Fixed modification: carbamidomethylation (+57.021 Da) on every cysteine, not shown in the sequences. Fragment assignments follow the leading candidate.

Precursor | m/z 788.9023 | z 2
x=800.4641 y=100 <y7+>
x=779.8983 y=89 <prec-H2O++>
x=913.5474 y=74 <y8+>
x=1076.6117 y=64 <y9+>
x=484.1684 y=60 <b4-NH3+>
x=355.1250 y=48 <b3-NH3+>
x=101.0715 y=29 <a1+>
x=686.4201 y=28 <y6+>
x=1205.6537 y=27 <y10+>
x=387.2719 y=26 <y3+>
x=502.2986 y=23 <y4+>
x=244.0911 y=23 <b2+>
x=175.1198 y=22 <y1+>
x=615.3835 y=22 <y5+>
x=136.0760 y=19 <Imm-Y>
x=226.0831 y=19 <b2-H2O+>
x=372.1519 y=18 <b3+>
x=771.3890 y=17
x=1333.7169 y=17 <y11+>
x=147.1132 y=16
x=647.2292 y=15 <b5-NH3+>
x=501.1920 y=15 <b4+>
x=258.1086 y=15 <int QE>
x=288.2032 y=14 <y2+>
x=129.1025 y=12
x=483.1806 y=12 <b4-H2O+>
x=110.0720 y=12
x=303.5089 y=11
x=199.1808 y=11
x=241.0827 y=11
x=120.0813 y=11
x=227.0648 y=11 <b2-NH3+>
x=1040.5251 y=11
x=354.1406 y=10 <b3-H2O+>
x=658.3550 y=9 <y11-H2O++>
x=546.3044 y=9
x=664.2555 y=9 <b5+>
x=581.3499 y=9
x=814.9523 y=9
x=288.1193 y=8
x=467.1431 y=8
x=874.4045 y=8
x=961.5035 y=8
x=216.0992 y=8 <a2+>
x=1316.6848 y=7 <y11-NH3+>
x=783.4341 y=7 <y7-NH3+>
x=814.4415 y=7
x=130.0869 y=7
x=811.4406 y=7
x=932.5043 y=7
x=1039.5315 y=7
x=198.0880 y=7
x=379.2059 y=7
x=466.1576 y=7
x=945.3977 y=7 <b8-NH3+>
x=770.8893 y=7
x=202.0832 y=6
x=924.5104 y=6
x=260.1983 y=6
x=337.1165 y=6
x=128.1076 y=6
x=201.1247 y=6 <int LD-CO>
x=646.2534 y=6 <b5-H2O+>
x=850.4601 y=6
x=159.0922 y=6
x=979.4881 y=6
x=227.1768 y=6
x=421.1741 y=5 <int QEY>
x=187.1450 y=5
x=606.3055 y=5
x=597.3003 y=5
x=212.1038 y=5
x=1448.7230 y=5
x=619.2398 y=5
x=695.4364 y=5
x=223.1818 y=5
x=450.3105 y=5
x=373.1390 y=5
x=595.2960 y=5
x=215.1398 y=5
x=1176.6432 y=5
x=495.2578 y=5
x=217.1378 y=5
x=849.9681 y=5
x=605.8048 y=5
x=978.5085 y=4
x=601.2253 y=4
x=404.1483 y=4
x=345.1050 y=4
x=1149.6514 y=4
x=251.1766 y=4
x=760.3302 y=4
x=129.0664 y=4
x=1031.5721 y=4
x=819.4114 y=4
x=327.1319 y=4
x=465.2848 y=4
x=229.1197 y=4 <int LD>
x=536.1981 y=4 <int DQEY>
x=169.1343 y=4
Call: QDQEYINALDVLR
Reliability: confident
Chemical formula: C68H109N19O24
Error: +0.5 ppm
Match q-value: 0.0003
Neutral mass: 1575.790 Da
Order taken from the database: Q1-D2

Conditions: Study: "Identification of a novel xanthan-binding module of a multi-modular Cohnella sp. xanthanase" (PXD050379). Source organism: Cohnella sp. Experimental condition: strain: 56 VKM B-36720; genome: JAZDQE000000000; material: culture supernatant (secretome); extract: in-gel tryptic digest. The proteins underwent trypsin digestion. These are HCD spectra acquired on Q Exactive HF.